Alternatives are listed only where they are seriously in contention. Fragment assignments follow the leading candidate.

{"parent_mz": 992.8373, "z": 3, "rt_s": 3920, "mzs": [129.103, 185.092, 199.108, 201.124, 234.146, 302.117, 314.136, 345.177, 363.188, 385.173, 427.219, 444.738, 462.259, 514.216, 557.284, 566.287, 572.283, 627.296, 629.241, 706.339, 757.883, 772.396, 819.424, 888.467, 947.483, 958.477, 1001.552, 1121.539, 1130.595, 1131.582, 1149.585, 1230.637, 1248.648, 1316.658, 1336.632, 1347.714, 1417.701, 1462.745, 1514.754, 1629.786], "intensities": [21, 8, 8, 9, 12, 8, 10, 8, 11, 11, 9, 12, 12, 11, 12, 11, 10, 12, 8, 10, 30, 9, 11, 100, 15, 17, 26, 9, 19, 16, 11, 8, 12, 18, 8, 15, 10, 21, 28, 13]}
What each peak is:
888.467: y8
757.883: y14++
1514.754: y14
1001.552: y9
129.103: y1-H2O
1462.745: b13
1130.595: y10
1316.658: y12
947.483: b8
1347.714: b12
1629.786: y15
627.296: int PTGEEL
234.146: y2
462.259: y4
1248.648: b11
557.284: y10-NH3++
444.738: y8++
819.424: b7
363.188: y3
566.287: b10-H2O++
514.216: int PTGEE
385.173: int PTGE
1149.585: b10
314.136: int DPT
706.339: b6
1417.701: y13
427.219: int ELPS
201.124: int TV
199.108: int PT
185.092: int PS
1230.637: b11-H2O
345.177: y3-H2O
Interpretation: GYKIEDLQTTVVDPTGEELPSEIVESK
Reliability: very high
Modified residues: none; Chemical formula: C130H210N30O49; Mass error: +1.3 ppm; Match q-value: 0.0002; Protein match: Filamin-A-like (LOC116305872, A0A6P8IWE9); Residues: 2472-2498; Order not shown by the fragments: G1-D6, G16-E17, P20-I23, S26-K27

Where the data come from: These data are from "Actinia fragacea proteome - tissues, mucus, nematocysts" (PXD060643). The sample was sourced from Actinia fragacea. Recorded for this sample: extract: SDT buffer protein extract, trypsin digest. enzyme=trypsin. Acquisition: HCD on Q Exactive HF.